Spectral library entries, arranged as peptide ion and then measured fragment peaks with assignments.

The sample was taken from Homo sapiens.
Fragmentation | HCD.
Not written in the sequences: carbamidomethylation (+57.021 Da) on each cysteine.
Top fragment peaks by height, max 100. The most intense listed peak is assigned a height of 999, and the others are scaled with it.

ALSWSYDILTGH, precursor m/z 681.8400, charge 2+
110.071 82 H immonium
110.221 26
110.395 22
115.050 35
120.081 303
120.087 21
128.900 29
129.102 77
130.065 217
130.085 41
132.081 104
136.075 83 Y immonium
138.559 26
141.860 29
144.059 34
147.112 93
150.819 27
156.076 261 y1
157.133 941 a2
159.091 553 W immonium
167.055 66
169.059 35
175.118 41
185.128 745 b2
187.086 115
195.087 40 y2-18
201.122 101 int LS
213.098 360 y2
225.041 186
233.163 98
239.094 239
245.127 51
246.123 426 int SW-28
254.148 52 b3-18
256.108 67 int SW-18
272.159 267 b3
274.118 484 int SW
298.413 42
298.459 41
299.059 84
302.340 49
303.131 50
310.174 97
314.144 568 y3
361.147 56 int SWS
366.127 64 int SYD
373.184 73
427.230 402 y4
440.225 59 b4-18
540.311 287 y5
580.776 64 y10-18^2+
655.340 302 y6
656.330 60
659.009 63
696.414 61
732.371 59
743.391 53
770.384 84
818.404 505 y7
899.422 273
905.433 999 y8
1023.455 69
1031.495 67
1087.603 76
1091.505 281 y9
1165.049 61
1178.555 431 y10
Estimated confidence: 99%

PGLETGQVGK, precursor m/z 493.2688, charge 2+
110.071 618
121.168 77
125.418 90
127.086 166 a2
129.102 706 y1-18
129.849 80
130.087 99 y1-17
143.118 91
147.113 129 y1
147.696 107
155.081 839 b2
159.092 322
169.059 110
175.120 108
187.071 729
204.134 213 y2
208.013 327
226.023 159
235.120 221
236.460 128
268.166 170 b3
295.000 157
300.326 129
303.204 227 y3
308.971 180
322.188 152
385.682 609
397.206 207 b4
405.406 201
408.197 328
423.235 272
436.707 249
475.829 898
476.701 157
484.264 172 p-18^2+
485.708 595
488.284 164 y5
522.759 162
534.268 211
551.293 601
558.262 150
568.237 249
582.357 165
589.332 720 y6
681.325 227
718.369 548 y7
780.382 185
801.362 238
831.453 594 y8
888.477 999 y9
Estimated confidence: 99%

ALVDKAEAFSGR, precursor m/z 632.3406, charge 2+
129.103 260
129.113 11 R immonium
157.134 375 a2
158.093 27 y1-17
175.120 63 y1
185.129 433 b2
185.165 23
187.109 10
209.093 29
215.101 14
226.120 186
232.141 28 y2
239.176 44
244.130 163 int DK
272.125 20 int AEA
284.198 58 b3
297.157 23
302.149 51 y3-17
315.168 30 int DKA
319.174 82 y3
325.187 40
328.188 23 int LVD
343.200 33 int VDK
372.178 11
396.229 18
399.226 72 b4
414.237 39 int VDKA
424.718 12 y8-17^2+
433.232 170 y8^2+
449.217 11 y4-17
466.244 140 y4
482.237 12 y9-17^2+
490.744 112 y9^2+
509.312 22 b5-18
527.323 26 b5
531.276 25 y10-18^2+
537.281 437 y5
540.281 160 y10^2+
580.347 65 b6-18
596.828 41 y11^2+
597.323 23
598.360 72 b6
613.359 11
614.356 23
623.336 20 p-18^2+
648.312 63 y6-18
649.307 11
666.324 508 y6
719.350 30 y7-18
720.342 20
727.402 11 b7
737.361 999 y7
848.436 22 y8-17
865.457 334 y8
962.474 24 y9-18
963.464 29 y9-17
980.484 468 y9
1062.538 11
1079.552 179 y10
Estimated confidence: 99%

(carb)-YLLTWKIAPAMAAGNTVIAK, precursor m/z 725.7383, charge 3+
110.072 360
119.082 106
120.081 373
129.066 136
129.102 366 y1-18
130.086 167 y1-17
136.076 416 Y immonium
141.102 214
142.123 497
147.113 300 y1
152.107 127
169.097 325
187.144 600
195.077 125
197.129 601
201.123 117 y2-17
207.126 155
212.103 142
213.087 115
214.155 198
215.139 520
218.150 322 y2
223.155 106
230.114 457
235.119 900
240.098 132
242.149 145
251.151 133
253.117 130
255.109 158
300.137 173 int PAM
304.176 106
308.663 204
311.171 110
325.187 710
326.146 136
326.182 143
327.166 102
331.234 432 y3
343.198 412 y7-17^2+
348.202 193
350.181 320
365.199 122
371.172 162 int APAM
372.188 130 int GNTV
376.151 158
393.188 202
400.723 171
415.728 117 b6-18^2+
419.240 311
425.218 106
430.302 176 y4
456.283 118
478.280 160
484.772 125
485.271 181
488.260 166
490.277 147
496.251 100
506.272 344
531.353 100 y5
559.295 235
572.319 124 y12^2+
577.310 299
587.329 129
610.322 155
616.320 144
617.303 207
645.399 184 y6
690.394 164
697.438 106
702.415 999 y7
716.399 141
730.391 180
745.400 114
773.451 775 y8
781.431 180
789.409 121
794.394 108
796.373 99
800.441 106
801.432 258
818.453 106
844.489 602 y9
848.462 168 b6
860.461 135
876.444 97
917.019 143
919.497 121
926.486 103
961.538 103
969.512 245
972.521 188
975.529 320 y10
1032.582 211 b8
1046.564 159 y11
1143.620 931 y12
1200.676 144 b10
1214.661 521 y13
1327.739 174 y14
Estimated confidence: 99%

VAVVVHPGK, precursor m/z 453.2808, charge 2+
110.071 113 H immonium
110.077 10
120.081 16
129.102 170 y1-18
130.086 26 y1-17
141.064 11
143.107 23
143.118 403 a2
147.112 83 y1
169.086 14
169.133 110
169.144 12
171.098 24
171.112 510 b2
171.149 129 int VV-28
175.118 32
184.283 10
187.070 32
193.882 12
197.127 89
198.433 11
199.144 100 int VV
201.086 15
201.123 15
204.133 23 y2
209.190 12
213.991 27
223.093 35
225.109 119
225.129 12
225.158 59
235.118 62 int HP
237.070 18
237.133 30 int VH
239.087 16
239.125 15
251.087 62
253.102 62
258.108 17
267.117 22
270.180 170 b3
275.170 16
278.151 57
284.008 23
291.180 14
296.196 15
301.186 402 y3
318.693 29 y6^2+
327.070 14
331.935 14
336.202 142 int VVH
341.253 18 a4
368.229 135 y7^2+
369.124 24
369.248 80 b4
395.051 19
403.745 55 y8^2+
407.277 23
407.589 13
411.170 18
420.234 34 y4-18
431.552 17
435.270 145 int VVVH
438.243 103 y4
444.927 15
454.971 999
464.966 119
465.949 89
475.245 57
506.307 66
508.288 20
537.314 317 y5
540.162 18
560.783 17
574.313 35
605.377 24 b6
610.141 17
626.312 19
627.314 21
636.381 494 y6
707.336 78
717.434 27
735.447 516 y7
806.494 203 y8
903.052 17
Estimated confidence: 99%